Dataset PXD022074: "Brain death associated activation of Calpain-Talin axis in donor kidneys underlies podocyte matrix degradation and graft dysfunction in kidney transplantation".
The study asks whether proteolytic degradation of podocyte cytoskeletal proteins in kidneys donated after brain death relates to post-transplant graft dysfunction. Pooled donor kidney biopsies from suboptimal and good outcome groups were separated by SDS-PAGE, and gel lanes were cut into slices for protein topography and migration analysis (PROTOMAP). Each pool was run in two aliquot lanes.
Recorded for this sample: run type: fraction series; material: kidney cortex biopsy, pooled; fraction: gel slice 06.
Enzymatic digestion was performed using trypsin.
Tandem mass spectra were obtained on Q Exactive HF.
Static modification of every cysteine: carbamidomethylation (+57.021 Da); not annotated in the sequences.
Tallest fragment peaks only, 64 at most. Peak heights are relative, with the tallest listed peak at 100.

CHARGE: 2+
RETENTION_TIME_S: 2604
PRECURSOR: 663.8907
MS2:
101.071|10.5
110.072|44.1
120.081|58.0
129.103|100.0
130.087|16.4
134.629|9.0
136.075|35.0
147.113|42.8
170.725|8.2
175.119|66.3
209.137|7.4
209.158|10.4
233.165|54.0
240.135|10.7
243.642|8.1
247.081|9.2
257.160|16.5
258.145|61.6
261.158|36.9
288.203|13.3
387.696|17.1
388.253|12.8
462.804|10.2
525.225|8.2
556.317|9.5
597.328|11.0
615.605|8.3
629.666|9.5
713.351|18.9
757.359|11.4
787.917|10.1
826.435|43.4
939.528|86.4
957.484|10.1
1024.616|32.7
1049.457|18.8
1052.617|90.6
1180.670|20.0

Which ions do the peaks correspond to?
147.113 -> y1 | 388.253 -> y3 | 713.351 -> b6 | 826.435 -> b7 | 939.528 -> b8 | 1052.617 -> b9 | 1180.670 -> b10 | 129.103 -> y1-H2O | 130.087 -> y1-NH3 | 257.160 -> y2-H2O | 258.145 -> y2-NH3 | 1024.616 -> a9 | 101.071 -> imm Q

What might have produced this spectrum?
1) ANERLELLLQK (prob. 99%)

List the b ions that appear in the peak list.
b6, b7, b8, b9 and b10.